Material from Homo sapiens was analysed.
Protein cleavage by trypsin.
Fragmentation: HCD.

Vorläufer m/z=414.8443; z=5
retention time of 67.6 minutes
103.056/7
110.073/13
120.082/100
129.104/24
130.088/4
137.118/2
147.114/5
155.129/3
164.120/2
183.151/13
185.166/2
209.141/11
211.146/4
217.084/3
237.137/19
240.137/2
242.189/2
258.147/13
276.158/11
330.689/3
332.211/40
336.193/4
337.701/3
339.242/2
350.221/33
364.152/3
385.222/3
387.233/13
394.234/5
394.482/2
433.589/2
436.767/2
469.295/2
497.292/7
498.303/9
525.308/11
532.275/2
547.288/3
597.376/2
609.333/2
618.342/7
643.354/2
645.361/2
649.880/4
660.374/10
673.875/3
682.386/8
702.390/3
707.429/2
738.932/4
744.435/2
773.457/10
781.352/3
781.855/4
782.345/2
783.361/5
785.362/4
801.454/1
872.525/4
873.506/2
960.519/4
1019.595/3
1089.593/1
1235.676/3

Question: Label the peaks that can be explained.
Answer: 120.082 imm F; 332.211 b3-18; 350.221 b3; 129.104 y1-18; 237.137 b2; 110.073 imm H; 258.147 y2-18; 183.151 PL-28 internal; 387.233 y6^2; 209.141 a2; 276.158 y2; 525.308 y13^3; 773.457 y6; 660.374 y5; 682.386 y11^2; 497.292 b4; 618.342 y10^2; 147.114 y1; 130.088 y1-17; 872.525 y7; 211.146 PL internal; 738.932 y12^2; 702.390 PLKSEF internal; 217.084 SE internal; 330.689 y5^2; 1019.595 y8; 385.222 LRD internal; 1235.676 y10; 547.288 y4; 673.875 y11-17^2; 364.152 SEF internal; 436.767 y7^2; 707.429 b6; 609.333 y10-18^2; 469.295 a4; 242.189 LK internal; 339.242 PLK internal

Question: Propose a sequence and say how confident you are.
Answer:
1) HVLFPLKSEFVILRDEK: very high, 99%

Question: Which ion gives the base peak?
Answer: m/z 120.082: imm F, the immonium ion of phenylalanine.

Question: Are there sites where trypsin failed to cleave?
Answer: 2: after K7 and R14.